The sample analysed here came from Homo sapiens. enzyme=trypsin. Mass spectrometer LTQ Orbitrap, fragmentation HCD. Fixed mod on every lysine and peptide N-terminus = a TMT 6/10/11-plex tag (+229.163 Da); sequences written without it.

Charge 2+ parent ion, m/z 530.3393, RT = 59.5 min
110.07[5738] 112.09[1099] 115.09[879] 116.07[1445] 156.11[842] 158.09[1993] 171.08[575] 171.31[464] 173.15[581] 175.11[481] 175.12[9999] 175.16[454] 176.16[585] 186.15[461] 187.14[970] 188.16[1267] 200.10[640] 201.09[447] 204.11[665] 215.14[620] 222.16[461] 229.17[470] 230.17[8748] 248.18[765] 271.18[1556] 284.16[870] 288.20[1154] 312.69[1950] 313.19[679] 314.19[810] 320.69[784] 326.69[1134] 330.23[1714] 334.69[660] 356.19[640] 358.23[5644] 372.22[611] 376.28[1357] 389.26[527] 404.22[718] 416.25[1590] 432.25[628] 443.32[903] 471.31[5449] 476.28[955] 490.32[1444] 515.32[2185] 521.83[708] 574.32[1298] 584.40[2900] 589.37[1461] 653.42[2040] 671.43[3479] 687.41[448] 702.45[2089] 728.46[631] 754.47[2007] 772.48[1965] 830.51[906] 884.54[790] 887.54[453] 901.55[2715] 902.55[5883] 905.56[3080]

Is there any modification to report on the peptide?
No, there is none to report.

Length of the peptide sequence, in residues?
Number of residues: 7.

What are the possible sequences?
QIISTIR (confidence 99%)

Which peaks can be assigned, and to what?
112.09 [immonium R-NH3], 158.09 [y1-NH3], 175.12 [y1], 187.14 [int. TI-CO], 215.14 [int. TI], 230.17 [tag ion], 271.18 [y2-NH3], 288.20 [y2], 330.23 [a1], 358.23 [b1], 372.22 [y3-NH3], 389.26 [y3], 443.32 [a2], 471.31 [b2], 476.28 [y4], 584.40 [b3], 589.37 [y5], 653.42 [b4-H2O], 671.43 [b4], 702.45 [y6], 754.47 [b5-H2O], 772.48 [b5]

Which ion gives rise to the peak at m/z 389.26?
m/z 389.26: y3, the last 3 residues (TIR), charge 1+.

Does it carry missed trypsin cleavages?
No missed cleavages.